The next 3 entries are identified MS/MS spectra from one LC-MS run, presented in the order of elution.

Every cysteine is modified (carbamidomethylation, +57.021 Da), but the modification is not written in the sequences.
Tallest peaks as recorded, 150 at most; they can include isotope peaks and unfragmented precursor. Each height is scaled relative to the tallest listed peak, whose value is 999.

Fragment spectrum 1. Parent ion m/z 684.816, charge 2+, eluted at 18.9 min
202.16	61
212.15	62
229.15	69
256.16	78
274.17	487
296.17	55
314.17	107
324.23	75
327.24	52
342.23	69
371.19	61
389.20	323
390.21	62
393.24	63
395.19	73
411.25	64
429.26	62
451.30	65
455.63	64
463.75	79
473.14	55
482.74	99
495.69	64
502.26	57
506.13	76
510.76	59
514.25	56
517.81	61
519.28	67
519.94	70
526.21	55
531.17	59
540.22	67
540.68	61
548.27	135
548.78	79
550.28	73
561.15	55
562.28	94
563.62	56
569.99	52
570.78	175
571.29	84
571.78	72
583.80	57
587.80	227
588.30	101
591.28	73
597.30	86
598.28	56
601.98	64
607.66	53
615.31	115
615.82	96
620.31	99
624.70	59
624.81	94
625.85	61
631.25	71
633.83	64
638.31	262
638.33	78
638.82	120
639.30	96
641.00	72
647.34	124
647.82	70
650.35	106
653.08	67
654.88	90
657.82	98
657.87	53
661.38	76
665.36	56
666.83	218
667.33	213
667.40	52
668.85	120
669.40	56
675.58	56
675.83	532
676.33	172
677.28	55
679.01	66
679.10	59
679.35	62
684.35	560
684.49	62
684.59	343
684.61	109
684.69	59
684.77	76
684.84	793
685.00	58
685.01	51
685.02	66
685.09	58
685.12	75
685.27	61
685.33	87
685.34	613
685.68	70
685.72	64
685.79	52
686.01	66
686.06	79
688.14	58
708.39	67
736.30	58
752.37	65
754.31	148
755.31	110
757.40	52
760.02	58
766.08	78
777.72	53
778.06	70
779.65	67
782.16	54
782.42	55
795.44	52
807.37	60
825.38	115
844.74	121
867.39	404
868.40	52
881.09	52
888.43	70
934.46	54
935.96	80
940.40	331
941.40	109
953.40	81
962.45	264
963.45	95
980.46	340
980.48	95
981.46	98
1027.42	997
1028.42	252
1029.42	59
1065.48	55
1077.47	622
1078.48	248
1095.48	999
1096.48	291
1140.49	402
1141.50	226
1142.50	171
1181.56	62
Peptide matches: {"EVISDEHGIDPTG": "99%"}
PTMs: none | Calculated monoisotopic mass: 1367.6205 Da | Neutral mass: 1367.617 Da | Peptide ends: one end was not made by the enzyme
Assigned peaks: b10 1095.48, y10 1027.42, b10-H2O 1077.47, precursor-H2O 2+ 675.83, y3 274.17, b8 867.39, y11 1140.49, b9 980.46, y9 940.40, y4 389.20, b10 iso1 1096.48, b9-H2O 962.45, y10 iso1 1028.42, b10-H2O iso1 1078.48, y11 iso1 1141.50, y11 2+ 570.78, b10 2+ 548.27, b12 2+ 647.34, y8 825.38, y9 iso1 941.40, a3 314.17, y12 2+ 620.31, b9-H2O iso1 963.45, y3-H2O 256.16, b3-H2O 324.23, b2 229.15, b3 342.23, b4-H2O 411.25, y4 iso1 390.21, b4 429.26, y4-H2O 371.19, y8-H2O 807.37, y5 502.26, b5-H2O 526.21, b8 iso1 868.40

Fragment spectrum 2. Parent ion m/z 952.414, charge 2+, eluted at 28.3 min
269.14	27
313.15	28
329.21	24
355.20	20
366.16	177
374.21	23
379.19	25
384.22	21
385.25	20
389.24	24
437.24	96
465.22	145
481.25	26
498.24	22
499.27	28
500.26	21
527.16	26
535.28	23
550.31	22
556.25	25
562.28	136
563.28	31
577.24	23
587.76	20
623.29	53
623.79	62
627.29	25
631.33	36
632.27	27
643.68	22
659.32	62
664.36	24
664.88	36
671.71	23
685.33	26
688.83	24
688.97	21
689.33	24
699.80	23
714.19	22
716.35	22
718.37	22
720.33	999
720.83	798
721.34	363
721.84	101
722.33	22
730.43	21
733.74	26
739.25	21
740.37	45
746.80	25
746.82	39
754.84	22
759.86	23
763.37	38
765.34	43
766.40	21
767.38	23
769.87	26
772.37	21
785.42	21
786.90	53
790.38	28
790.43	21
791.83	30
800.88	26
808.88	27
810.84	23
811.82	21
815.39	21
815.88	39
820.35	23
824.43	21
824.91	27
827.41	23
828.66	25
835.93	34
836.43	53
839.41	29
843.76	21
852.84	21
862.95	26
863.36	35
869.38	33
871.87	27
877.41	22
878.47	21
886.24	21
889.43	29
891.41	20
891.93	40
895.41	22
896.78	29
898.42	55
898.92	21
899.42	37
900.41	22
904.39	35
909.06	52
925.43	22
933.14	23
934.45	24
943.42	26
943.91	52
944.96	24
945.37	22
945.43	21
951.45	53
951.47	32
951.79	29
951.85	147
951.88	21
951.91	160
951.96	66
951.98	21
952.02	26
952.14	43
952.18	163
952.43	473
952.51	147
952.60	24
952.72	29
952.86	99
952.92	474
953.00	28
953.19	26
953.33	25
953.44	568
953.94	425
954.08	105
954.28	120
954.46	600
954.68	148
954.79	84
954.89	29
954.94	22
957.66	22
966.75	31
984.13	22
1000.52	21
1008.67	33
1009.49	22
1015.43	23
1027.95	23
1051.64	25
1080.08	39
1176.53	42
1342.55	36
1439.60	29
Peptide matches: {"SYDVPPPPM[+15.9949]EPDHPFY": "99%"}
PTMs: oxidation on M9 | Calculated monoisotopic mass: 1902.8135 Da | Neutral mass: 1902.813 Da | Peptide ends: one end was not made by the enzyme
Assigned peaks: y12 2+ 720.33, b3 366.16, b4 465.22, b5 562.28, a4 437.24, b6 659.32, a6 631.33, y11 1342.55, y7 904.39, y12 1439.60, y2 329.21, b9 1000.52

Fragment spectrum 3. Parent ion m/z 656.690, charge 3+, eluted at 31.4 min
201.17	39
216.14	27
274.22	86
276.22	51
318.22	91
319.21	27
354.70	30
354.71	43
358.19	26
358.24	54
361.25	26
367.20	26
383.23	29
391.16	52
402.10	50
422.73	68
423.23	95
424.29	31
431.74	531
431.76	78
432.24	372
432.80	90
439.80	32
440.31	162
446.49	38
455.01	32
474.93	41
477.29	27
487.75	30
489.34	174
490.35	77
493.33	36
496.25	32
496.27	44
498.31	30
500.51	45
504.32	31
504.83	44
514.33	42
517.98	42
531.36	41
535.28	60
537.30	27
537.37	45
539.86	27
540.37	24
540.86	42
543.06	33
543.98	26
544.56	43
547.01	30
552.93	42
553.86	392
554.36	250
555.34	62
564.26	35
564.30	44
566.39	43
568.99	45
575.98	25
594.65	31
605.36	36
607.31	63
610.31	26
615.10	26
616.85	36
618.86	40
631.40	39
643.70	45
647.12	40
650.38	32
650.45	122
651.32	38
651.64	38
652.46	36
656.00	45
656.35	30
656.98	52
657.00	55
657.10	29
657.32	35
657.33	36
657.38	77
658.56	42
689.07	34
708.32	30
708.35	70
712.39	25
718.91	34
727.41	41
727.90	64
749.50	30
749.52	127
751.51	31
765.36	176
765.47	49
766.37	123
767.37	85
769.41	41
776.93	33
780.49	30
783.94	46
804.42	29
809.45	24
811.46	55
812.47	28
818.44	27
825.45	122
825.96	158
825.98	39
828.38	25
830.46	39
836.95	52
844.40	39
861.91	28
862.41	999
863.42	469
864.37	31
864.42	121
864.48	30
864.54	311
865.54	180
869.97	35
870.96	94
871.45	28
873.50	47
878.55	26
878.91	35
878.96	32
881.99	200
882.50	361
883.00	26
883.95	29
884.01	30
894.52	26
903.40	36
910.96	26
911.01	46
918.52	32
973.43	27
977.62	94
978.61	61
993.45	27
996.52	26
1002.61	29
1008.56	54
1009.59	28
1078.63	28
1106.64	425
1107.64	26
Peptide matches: {"VPRAILVDLEPGTMDSVR": "99%"}
PTMs: none | Calculated monoisotopic mass: 1967.0510 Da | Neutral mass: 1967.048 Da | Peptide ends: one end was not made by the enzyme
Assigned peaks: y8 862.41, y8 2+ 431.74, y8 iso1 863.42, b10 1106.64, b10 2+ 553.86, y7 765.36, b9 2+ 489.34, b7 749.52, b6 650.45, b9 977.62, y2 274.22, y6 708.35, y5 607.31, b9 iso1 978.61, b5 537.37, b6 iso1 651.32, y3 361.25, b10 iso1 1107.64

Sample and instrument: Sample organism: Homo sapiens. Protease for the digest: chymotrypsin. The instrument was timsTOF Pro 2. The fragment scans are low resolution (about ±0.5 m/z).